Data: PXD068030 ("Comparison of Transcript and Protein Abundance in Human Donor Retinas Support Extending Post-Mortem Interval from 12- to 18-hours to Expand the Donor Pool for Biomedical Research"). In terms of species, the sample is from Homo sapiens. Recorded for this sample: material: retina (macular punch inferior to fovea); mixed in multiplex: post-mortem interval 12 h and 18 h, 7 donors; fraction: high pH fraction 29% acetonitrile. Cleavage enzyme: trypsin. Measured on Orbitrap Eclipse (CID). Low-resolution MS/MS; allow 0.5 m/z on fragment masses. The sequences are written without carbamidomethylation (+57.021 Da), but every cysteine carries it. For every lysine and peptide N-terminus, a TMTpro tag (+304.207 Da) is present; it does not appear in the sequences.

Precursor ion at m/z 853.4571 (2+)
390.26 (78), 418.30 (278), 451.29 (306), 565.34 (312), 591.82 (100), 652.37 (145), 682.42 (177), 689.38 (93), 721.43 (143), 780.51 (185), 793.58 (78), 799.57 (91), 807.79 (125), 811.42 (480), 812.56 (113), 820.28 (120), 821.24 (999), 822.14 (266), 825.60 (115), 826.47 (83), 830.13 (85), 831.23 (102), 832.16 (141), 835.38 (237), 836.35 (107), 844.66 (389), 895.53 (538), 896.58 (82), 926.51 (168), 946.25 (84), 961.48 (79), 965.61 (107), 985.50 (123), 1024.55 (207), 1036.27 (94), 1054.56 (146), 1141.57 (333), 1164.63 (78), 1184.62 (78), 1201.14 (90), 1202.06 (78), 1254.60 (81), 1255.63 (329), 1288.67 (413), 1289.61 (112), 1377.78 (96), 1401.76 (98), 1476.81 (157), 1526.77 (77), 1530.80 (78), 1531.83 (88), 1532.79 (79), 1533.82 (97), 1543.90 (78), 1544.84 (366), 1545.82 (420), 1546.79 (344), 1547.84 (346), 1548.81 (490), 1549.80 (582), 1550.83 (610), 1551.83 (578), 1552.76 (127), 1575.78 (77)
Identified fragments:
m/z 451.29: y1
m/z 682.42: y3
m/z 811.42: y4
m/z 926.51: y5
m/z 1054.56: y6
m/z 1141.57: y7
m/z 1288.67: y8
m/z 418.30: b1
m/z 565.34: b2
m/z 652.37: b3
m/z 780.51: b4
m/z 895.53: b5
m/z 1024.55: b6
m/z 1184.62: b7
m/z 1255.63: b8
m/z 793.58: y4-18
m/z 390.26: a1
m/z 844.66: parent-18^2
m/z 812.56: y4 isotope
m/z 896.58: b5 isotope
m/z 1289.61: y8 isotope
Leading candidate: LFSQDECAK
Estimated confidence: secure
Runners-up: -
Elemental formula: C62[13C]14H122N14[15N]4O23S | Error: -0.3 ppm | Intensity explained: 37% | Bonds covered: 8 of 8 | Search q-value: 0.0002 | Species: Homo sapiens | Neutral mass: 1704.900 Da | Stretches of unproven order: none